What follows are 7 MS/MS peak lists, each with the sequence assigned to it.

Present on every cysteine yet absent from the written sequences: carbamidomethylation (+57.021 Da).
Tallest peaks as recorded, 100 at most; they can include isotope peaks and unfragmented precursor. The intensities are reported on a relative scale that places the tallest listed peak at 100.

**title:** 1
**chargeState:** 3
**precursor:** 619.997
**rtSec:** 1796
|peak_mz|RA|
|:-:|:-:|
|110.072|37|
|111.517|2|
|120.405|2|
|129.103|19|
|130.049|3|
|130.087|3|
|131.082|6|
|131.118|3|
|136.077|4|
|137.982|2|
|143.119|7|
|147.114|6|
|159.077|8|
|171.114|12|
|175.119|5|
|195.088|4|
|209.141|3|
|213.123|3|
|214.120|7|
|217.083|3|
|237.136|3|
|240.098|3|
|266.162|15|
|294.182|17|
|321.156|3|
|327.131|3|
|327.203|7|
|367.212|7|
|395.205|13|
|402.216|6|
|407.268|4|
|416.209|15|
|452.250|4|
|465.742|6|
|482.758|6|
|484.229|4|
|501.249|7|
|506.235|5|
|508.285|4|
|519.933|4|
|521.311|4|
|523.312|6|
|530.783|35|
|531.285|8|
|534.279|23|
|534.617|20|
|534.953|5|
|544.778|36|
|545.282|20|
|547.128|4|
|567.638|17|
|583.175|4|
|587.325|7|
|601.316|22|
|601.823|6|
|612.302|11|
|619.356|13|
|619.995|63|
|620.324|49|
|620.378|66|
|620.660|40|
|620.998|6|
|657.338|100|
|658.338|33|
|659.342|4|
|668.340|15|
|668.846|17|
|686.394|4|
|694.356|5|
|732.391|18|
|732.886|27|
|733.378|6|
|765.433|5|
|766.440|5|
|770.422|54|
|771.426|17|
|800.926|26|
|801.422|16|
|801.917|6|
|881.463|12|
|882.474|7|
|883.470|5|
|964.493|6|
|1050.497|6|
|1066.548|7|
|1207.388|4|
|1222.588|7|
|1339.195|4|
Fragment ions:
| m/z | ion |
|---|---|
| 175.119 | y1 |
| 501.249 | y3 |
| 657.338 | y5 |
| 770.422 | y6 |
| 964.493 | y8 |
| 482.758 | y8^2 |
| 1222.588 | y10 |
| 668.340 | y11^2 |
| 732.391 | y12^2 |
| 800.926 | y13^2 |
| 534.279 | y13^3 |
| 159.077 | b2 |
| 395.205 | b4 |
| 765.433 | b7 |
| 544.778 | b10^2 |
| 601.316 | b11^2 |
| 321.156 | y2-NH3 |
| 484.229 | y3-NH3 |
| 131.082 | a2 |
| 367.212 | a4 |
| 619.995 | prec^3 |
| 143.119 | internal AV-CO |
| 171.114 | internal AV |
| 195.088 | internal GH |
| 209.141 | internal VH-CO |
| 237.136 | internal VH |
| 266.162 | internal HK |
| 110.072 | H immonium |
| 136.077 | Y immonium |
| 534.617 | y13^3+i |
| 534.953 | y13^3+2i |
| 545.282 | b10^2+i |
| 601.823 | b11^2+i |
| 620.324 | prec^3+i |
| 620.660 | prec^3+2i |
| 620.998 | prec^3+3i |
| 658.338 | y5+i |
| 659.342 | y5+2i |
| 668.846 | y11^2+i |
| 732.886 | y12^2+i |
| 766.440 | b7+i |
| 771.426 | y6+i |
| 801.422 | y13^2+i |
| 801.917 | y13^2+2i |
Candidate peptides:
1. SAVHKIEEGHIGVYYR (secure, 99%)
Calculated monoisotopic mass: 1856.9533 Da | Observed mass: 1856.969 Da | Residues whose order the peaks leave open: S1-A2, G9-H10, G12-V13

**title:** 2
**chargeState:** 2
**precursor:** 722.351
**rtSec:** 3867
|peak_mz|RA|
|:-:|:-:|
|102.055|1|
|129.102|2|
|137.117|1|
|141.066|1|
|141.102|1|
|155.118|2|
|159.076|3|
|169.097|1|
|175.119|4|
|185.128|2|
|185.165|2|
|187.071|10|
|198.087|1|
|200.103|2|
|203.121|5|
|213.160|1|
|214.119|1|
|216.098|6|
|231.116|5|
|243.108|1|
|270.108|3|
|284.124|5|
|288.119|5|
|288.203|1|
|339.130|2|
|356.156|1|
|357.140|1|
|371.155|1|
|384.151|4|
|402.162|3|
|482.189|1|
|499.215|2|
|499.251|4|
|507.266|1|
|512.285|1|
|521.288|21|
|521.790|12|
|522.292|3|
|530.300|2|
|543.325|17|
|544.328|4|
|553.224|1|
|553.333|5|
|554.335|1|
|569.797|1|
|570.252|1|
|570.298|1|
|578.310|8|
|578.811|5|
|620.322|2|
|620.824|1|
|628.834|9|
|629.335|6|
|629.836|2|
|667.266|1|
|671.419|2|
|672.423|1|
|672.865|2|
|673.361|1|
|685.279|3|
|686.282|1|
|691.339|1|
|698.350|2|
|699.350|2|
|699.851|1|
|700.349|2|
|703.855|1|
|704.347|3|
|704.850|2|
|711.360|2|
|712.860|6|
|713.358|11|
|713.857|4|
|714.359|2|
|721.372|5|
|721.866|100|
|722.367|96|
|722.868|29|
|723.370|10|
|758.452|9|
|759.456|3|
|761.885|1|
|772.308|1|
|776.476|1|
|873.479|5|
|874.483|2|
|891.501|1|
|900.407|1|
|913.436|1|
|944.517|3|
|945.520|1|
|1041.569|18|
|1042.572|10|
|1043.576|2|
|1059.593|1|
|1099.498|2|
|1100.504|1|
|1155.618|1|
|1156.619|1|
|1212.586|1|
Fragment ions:
| m/z | ion |
|---|---|
| 175.119 | y1 |
| 288.203 | y2 |
| 543.325 | y5 |
| 671.419 | y6 |
| 758.452 | y7 |
| 873.479 | y8 |
| 944.517 | y9 |
| 1041.569 | y10 |
| 521.288 | y10^2 |
| 1155.618 | y11 |
| 578.310 | y11^2 |
| 628.834 | y12^2 |
| 187.071 | b2 |
| 288.119 | b3 |
| 402.162 | b4 |
| 499.215 | b5 |
| 570.252 | b6 |
| 685.279 | b7 |
| 772.308 | b8 |
| 900.407 | b9 |
| 512.285 | y10-H2O^2 |
| 569.797 | y11-NH3^2 |
| 620.322 | y12-NH3^2 |
| 270.108 | b3-H2O |
| 384.151 | b4-H2O |
| 482.189 | b5-NH3 |
| 553.224 | b6-NH3 |
| 667.266 | b7-H2O |
| 159.076 | a2 |
| 712.860 | prec-H2O^2 |
| 713.358 | prec-NH3^2 |
| 721.866 | prec^2 |
| 141.102 | internal PA-CO |
| 169.097 | internal PA |
| 198.087 | internal TN-H2O |
| 216.098 | internal TN |
| 284.124 | internal PAD |
| 371.155 | internal PADS |
| 499.251 | internal PADSK |
| 102.055 | E immonium |
| 521.790 | y10^2+i |
| 522.292 | y10^2+2i |
| 544.328 | y5+i |
| 570.298 | y11-NH3^2+i |
| 578.811 | y11^2+i |
| 620.824 | y12-NH3^2+i |
| 629.335 | y12^2+i |
| 629.836 | y12^2+2i |
| 672.423 | y6+i |
| 686.282 | b7+i |
| 713.857 | prec-NH3^2+i |
| 714.359 | prec-NH3^2+2i |
| 722.367 | prec^2+i |
| 722.868 | prec^2+2i |
| 723.370 | prec^2+3i |
| 759.456 | y7+i |
| 874.483 | y8+i |
| 945.520 | y9+i |
| 1042.572 | y10+i |
| 1043.576 | y10+2i |
| 1156.619 | y11+i |
Candidate peptides:
1. GETNPADSKPGTIR with an M+1 precursor (probable, 90%)
Calculated monoisotopic mass: 1441.7161 Da | Observed mass: 1442.687 Da (M+1 peak) | Residues whose order the peaks leave open: G1-E2, P10-T12

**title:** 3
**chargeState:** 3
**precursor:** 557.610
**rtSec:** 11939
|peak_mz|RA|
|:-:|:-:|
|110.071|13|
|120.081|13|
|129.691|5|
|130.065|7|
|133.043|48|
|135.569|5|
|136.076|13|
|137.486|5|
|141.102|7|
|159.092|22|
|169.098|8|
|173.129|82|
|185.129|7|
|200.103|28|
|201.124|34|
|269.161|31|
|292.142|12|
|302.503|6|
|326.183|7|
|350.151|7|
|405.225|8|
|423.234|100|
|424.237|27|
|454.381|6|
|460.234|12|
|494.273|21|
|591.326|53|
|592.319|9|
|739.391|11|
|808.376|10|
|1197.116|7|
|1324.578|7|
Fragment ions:
| m/z | ion |
|---|---|
| 269.161 | y2 |
| 326.183 | y3 |
| 423.234 | y4 |
| 494.273 | y5 |
| 591.326 | y6 |
| 808.376 | y8 |
| 201.124 | b2 |
| 405.225 | y4-H2O |
| 173.129 | a2 |
| 141.102 | internal PA-CO |
| 169.098 | internal PA |
| 185.129 | internal IA |
| 200.103 | internal AQ |
| 292.142 | internal PGH |
| 350.151 | internal YW |
| 460.234 | internal PAPGH |
| 110.071 | H immonium |
| 133.043 | C(cam) immonium |
| 136.076 | Y immonium |
| 159.092 | W immonium |
| 424.237 | y4+i |
Candidate peptides:
1. SIAQYWLGCPAPGHL with an M+1 precursor (probable, 90%)
Calculated monoisotopic mass: 1668.8082 Da | Observed mass: 1669.808 Da (M+1 peak) | Residues whose order the peaks leave open: S1-I2, A3-L7, G8-C9, H14-L15

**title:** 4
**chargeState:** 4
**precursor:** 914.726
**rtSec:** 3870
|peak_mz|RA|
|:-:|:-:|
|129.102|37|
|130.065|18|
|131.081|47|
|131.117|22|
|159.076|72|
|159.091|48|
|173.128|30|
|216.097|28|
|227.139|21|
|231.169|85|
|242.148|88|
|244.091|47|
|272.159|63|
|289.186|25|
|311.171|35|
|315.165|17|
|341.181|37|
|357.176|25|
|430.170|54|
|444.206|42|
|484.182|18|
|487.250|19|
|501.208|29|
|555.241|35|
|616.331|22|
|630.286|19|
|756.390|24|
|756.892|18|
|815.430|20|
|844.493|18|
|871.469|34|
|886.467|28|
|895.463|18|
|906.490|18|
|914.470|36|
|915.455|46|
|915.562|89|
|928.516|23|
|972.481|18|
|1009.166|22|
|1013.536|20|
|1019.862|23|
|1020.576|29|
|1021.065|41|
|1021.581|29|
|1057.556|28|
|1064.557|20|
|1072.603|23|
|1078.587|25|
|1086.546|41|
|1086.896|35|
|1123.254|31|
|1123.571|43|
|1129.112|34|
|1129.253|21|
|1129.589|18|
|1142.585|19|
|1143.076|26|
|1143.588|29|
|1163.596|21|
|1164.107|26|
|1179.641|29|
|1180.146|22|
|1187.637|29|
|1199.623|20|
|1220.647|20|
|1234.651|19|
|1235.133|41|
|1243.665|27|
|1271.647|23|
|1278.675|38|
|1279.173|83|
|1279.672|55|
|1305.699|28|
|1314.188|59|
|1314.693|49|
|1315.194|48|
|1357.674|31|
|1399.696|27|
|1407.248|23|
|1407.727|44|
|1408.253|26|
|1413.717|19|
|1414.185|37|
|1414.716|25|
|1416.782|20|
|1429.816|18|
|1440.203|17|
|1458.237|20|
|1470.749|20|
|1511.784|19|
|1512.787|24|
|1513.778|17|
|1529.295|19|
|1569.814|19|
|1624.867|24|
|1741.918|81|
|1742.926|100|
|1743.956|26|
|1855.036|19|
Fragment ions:
| m/z | ion |
|---|---|
| 231.169 | y2 |
| 844.493 | y8 |
| 1072.603 | y10 |
| 1187.637 | y11 |
| 1416.782 | y13 |
| 1741.918 | y16 |
| 871.469 | y16^2 |
| 1855.036 | y17 |
| 1020.576 | y19^2 |
| 1278.675 | y24^2 |
| 1314.188 | y25^2 |
| 1407.248 | y26^2 |
| 159.076 | b2 |
| 272.159 | b3 |
| 487.250 | b5 |
| 1235.133 | b23^2 |
| 1142.585 | b32^3 |
| 1234.651 | y23-NH3^2 |
| 1305.699 | y25-NH3^2 |
| 131.081 | a2 |
| 242.148 | internal GAL |
| 244.091 | internal DGA |
| 315.165 | internal SIN |
| 357.176 | internal INE |
| 430.170 | internal NEW |
| 444.206 | internal SINE |
| 501.208 | internal NEWA |
| 159.091 | W immonium |
| 1279.173 | y24^2+i |
| 1279.672 | y24^2+2i |
| 1314.693 | y25^2+i |
| 1315.194 | y25^2+2i |
| 1742.926 | y16+i |
Candidate peptides:
1. SALQSINEWAAQTTDGKLPEVTKDVERTDGALLV (probable, 90%)
Calculated monoisotopic mass: 3654.8741 Da | Observed mass: 3654.875 Da | Residues whose order the peaks leave open: S1-A2, Q4-S5, I6-E8, A11-D15, G16-K17, P19-V21, T22-K23, V25-E26, R27-L32, L33-V34

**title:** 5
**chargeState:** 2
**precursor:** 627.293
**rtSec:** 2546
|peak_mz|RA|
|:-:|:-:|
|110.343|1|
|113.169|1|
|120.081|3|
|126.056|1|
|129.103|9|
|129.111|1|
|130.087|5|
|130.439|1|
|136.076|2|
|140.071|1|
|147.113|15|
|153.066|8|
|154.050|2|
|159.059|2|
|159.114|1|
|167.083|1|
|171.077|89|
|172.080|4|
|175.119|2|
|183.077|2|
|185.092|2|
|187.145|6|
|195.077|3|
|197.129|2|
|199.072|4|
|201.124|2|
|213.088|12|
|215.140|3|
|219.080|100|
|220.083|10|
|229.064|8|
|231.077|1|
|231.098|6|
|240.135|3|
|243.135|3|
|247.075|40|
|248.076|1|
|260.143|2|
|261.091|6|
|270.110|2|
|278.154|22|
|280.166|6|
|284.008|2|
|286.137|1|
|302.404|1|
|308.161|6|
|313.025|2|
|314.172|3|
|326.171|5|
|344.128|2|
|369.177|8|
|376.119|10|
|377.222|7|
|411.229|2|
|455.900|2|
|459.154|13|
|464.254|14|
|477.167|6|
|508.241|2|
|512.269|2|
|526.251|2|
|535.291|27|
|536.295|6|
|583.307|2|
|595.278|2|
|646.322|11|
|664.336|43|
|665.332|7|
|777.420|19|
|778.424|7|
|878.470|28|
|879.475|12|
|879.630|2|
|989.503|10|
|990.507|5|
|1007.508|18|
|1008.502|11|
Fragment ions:
| m/z | ion |
|---|---|
| 147.113 | y1 |
| 278.154 | y2 |
| 377.222 | y3 |
| 464.254 | y4 |
| 535.291 | y5 |
| 664.336 | y6 |
| 777.420 | y7 |
| 878.470 | y8 |
| 1007.508 | y9 |
| 247.075 | b2 |
| 376.119 | b3 |
| 477.167 | b4 |
| 129.103 | y1-H2O |
| 130.087 | y1-NH3 |
| 260.143 | y2-H2O |
| 646.322 | y6-H2O |
| 989.503 | y9-H2O |
| 229.064 | b2-H2O |
| 459.154 | b4-H2O |
| 219.080 | a2 |
| 187.145 | internal TI-CO |
| 197.129 | internal TI-H2O |
| 213.088 | internal ET-H2O |
| 215.140 | internal TI |
| 231.098 | internal ET |
| 243.135 | internal IE |
| 261.091 | internal ME |
| 314.172 | internal IEA |
| 220.083 | a2+i |
| 248.076 | b2+i |
| 536.295 | y5+i |
| 778.424 | y7+i |
| 879.475 | y8+i |
| 990.507 | y9-H2O+i |
| 1008.502 | y9+i |
Candidate peptides:
1. DMETIEASVMK (secure, 99%)
Calculated monoisotopic mass: 1252.5679 Da | Observed mass: 1252.571 Da | Residues whose order the peaks leave open: D1-M2

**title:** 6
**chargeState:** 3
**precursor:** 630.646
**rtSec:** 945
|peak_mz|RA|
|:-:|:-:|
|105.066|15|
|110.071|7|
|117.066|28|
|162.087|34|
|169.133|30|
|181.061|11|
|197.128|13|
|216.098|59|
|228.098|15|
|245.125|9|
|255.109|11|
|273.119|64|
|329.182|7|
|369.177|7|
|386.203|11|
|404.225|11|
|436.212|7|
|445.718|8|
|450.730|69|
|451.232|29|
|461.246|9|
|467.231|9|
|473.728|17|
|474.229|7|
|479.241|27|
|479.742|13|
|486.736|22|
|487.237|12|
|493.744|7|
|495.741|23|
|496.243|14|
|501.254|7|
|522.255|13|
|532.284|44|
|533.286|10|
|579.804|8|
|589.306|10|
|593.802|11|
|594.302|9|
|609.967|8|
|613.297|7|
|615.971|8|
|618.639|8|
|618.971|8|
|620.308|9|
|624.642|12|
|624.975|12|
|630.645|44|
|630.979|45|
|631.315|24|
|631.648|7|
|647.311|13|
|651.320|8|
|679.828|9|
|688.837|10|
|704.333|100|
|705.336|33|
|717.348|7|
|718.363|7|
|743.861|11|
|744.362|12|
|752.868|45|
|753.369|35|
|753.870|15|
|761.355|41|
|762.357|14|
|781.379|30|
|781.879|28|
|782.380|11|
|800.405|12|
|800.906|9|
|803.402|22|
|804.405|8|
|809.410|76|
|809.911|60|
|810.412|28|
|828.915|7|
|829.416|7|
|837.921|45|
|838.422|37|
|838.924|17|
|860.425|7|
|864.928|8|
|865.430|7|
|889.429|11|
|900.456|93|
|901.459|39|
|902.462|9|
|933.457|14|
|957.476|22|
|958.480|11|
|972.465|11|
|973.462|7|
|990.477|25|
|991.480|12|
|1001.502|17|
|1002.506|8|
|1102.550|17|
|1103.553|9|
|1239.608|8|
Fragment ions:
| m/z | ion |
|---|---|
| 461.246 | y5 |
| 532.284 | y6 |
| 589.306 | y7 |
| 704.333 | y8 |
| 761.355 | y9 |
| 860.425 | y10 |
| 957.476 | y11 |
| 479.241 | y11^2 |
| 717.348 | y15^2 |
| 752.868 | y16^2 |
| 781.379 | y17^2 |
| 837.921 | y18^2 |
| 216.098 | b2 |
| 329.182 | b3 |
| 386.203 | b4 |
| 933.457 | b9 |
| 467.231 | b9^2 |
| 593.802 | b12^2 |
| 651.320 | b13^2 |
| 679.828 | b14^2 |
| 743.861 | y16-H2O^2 |
| 828.915 | y18-H2O^2 |
| 369.177 | b4-NH3 |
| 624.642 | prec-H2O^3 |
| 630.645 | prec^3 |
| 169.133 | internal PV-CO |
| 197.128 | internal PV |
| 110.071 | H immonium |
| 479.742 | y11^2+i |
| 533.286 | y6+i |
| 594.302 | b12^2+i |
| 624.975 | prec-H2O^3+i |
| 630.979 | prec^3+i |
| 631.315 | prec^3+2i |
| 631.648 | prec^3+3i |
| 705.336 | y8+i |
| 744.362 | y16-H2O^2+i |
| 753.369 | y16^2+i |
| 753.870 | y16^2+2i |
| 762.357 | y9+i |
| 781.879 | y17^2+i |
| 782.380 | y17^2+2i |
| 829.416 | y18-H2O^2+i |
| 838.422 | y18^2+i |
| 838.924 | y18^2+2i |
| 958.480 | y11+i |
Candidate peptides:
1. SQLGAHHTTPVGDGAAGTRG (secure, 99%)
Calculated monoisotopic mass: 1888.9140 Da | Observed mass: 1888.916 Da | Residues whose order the peaks leave open: S1-Q2, H6-T9, A16-G20

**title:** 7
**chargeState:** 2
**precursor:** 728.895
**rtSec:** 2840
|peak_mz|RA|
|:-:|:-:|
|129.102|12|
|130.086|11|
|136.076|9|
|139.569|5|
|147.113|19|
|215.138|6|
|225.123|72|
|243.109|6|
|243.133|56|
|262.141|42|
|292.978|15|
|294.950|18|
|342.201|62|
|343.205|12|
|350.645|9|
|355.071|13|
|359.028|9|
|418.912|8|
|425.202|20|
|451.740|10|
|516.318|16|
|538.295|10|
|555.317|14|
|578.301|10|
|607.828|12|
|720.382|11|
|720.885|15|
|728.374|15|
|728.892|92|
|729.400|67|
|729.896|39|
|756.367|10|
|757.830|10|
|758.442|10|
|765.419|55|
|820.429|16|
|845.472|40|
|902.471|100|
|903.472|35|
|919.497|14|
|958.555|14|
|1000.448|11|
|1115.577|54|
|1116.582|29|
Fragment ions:
| m/z | ion |
|---|---|
| 147.113 | y1 |
| 262.141 | y2 |
| 425.202 | y3 |
| 765.419 | y7 |
| 902.471 | y8 |
| 451.740 | y8^2 |
| 1115.577 | y10 |
| 607.828 | y11^2 |
| 243.133 | b2 |
| 342.201 | b3 |
| 555.317 | b5 |
| 820.429 | b8 |
| 919.497 | b9 |
| 129.102 | y1-H2O |
| 130.086 | y1-NH3 |
| 225.123 | b2-H2O |
| 215.138 | a2 |
| 720.382 | prec-NH3^2 |
| 728.892 | prec^2 |
| 136.076 | Y immonium |
| 343.205 | b3+i |
| 720.885 | prec-NH3^2+i |
| 903.472 | y8+i |
| 1116.582 | y10+i |
Candidate peptides:
1. (+42.01)-SLVNVHGAVLYDK (secure, 99%)
Calculated monoisotopic mass: 1455.7722 Da | Observed mass: 1455.775 Da | Residues whose order the peaks leave open: S1-L2, N4-V5, G7-A8

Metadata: Origin (species): Homo sapiens. Note that fragmentation was by HCD.